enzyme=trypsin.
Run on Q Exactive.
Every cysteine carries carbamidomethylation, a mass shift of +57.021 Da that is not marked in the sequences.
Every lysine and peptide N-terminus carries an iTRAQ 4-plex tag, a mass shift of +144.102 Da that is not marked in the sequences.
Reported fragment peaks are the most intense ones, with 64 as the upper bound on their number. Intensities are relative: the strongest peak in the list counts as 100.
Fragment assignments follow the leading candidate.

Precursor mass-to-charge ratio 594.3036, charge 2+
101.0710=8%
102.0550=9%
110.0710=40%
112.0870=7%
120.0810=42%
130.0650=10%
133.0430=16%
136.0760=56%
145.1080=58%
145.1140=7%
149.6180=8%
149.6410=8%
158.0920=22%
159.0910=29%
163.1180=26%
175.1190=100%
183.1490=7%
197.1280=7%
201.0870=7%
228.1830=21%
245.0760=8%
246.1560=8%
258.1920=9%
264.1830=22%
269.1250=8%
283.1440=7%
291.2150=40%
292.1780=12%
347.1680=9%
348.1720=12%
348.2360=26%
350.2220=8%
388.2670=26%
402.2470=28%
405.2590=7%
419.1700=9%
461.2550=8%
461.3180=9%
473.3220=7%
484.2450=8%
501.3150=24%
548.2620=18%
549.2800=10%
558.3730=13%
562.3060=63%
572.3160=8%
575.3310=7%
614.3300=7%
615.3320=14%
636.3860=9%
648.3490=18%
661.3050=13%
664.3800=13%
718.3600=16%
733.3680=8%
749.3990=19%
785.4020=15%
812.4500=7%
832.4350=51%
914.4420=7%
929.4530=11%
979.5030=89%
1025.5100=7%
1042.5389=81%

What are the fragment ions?
Imm-R-NH3 112.0870; Imm-F 120.0810; Imm-C(cam) 133.0430; cleaved tag 145.1080; y1-NH3 158.0920; y1 175.1190; a1 264.1830; b1 292.1780; y3-NH3 419.1700; y4 549.2800; parent-CH4SO^2 562.3060; b4-CH4SO 575.3310; y5 648.3490; y6 749.3990; y7-CH4SO 832.4350

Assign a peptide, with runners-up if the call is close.
FM[Oxidation]TVLCTR, 99%

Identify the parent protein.
Annexin A6 (Anxa6, P14824), residues 547 to 554.

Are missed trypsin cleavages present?
None present.

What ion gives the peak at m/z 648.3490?
m/z 648.3490 corresponds to y5, i.e. the last 5 residues (VLCTR), charge 1+.

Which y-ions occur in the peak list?
y1, y4, y5 and y6.